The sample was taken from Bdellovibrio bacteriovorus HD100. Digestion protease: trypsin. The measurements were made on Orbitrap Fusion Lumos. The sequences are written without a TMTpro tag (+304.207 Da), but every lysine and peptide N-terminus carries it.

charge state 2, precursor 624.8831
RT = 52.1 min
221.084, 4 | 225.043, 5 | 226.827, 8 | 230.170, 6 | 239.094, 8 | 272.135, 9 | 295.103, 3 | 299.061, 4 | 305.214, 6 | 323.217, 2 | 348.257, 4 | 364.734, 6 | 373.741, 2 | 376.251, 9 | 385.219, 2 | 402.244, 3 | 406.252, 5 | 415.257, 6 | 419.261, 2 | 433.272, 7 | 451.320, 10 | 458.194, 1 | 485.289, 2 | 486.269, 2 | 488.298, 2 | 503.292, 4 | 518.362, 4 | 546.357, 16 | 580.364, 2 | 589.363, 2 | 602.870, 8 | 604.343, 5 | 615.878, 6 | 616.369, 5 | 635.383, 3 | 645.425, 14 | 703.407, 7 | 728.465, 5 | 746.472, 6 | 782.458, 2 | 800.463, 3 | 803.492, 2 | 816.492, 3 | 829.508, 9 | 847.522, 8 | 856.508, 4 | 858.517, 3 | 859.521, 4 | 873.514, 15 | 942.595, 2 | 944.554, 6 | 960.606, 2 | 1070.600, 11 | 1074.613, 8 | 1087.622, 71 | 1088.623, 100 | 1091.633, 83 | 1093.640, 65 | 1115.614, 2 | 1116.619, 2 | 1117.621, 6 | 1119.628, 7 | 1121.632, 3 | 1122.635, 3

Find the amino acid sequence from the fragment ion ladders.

Precursor: m/z 624.8831; charge: 2+; neutral mass: 1247.752 Da.

Series: y; read from: C-terminus; start: water plus a proton (19.018):
y 402.244: +383.226 = an unassigned stretch
y 503.292: +101.048 = T
y 604.343: +101.051 = T
y 703.407: +99.064 = V
y 816.492: +113.085 = L/I
y 873.514: +57.022 = G
Taking the last y ion from MH+ leaves 375.24 = A with the terminal +304.21

The b series is read from the N-terminus and starts from a proton (1.007):
b1 376.251: +375.244 = A with the terminal +304.21
b2 433.272: +57.021 = G
b3 546.357: +113.085 = L/I
b4 645.425: +99.068 = V
b5 746.472: +101.047 = T
b6 847.522: +101.050 = T
b7 960.606: +113.084 = L/I
From the last b ion to the whole peptide (MH+ - H2O): 270.14 = possibly N + R

Reading, N- to C-terminus: AGLVTTL<270.14> (unresolved stretches are given as masses). Any L could be I.

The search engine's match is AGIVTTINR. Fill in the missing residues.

Gap 270.14 -> NR (270.144)
The whole peptide comes to 1247.752 Da, against 1247.752 measured.

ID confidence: 0.99
Fragment matches: 272.14 is y2-NH3 | 305.21 is intact tag | 348.26 is a1 | 376.25 is b1 | 385.22 is y3-NH3 | 402.24 is y3 | 415.26 is b2-H2O | 433.27 is b2 | 486.27 is y4-NH3 | 503.29 is y4 | 518.36 is a3 | 546.36 is b3 | 604.34 is y5 | 615.88 is precursor-H2O²⁺ | 616.37 is precursor-NH3²⁺ | 645.43 is b4 | 703.41 is y6 | 728.47 is b5-H2O | 746.47 is b5 | 816.49 is y7 | 829.51 is b6-H2O | 847.52 is b6 | 873.51 is y8 | 942.60 is b7-H2O | 960.61 is b7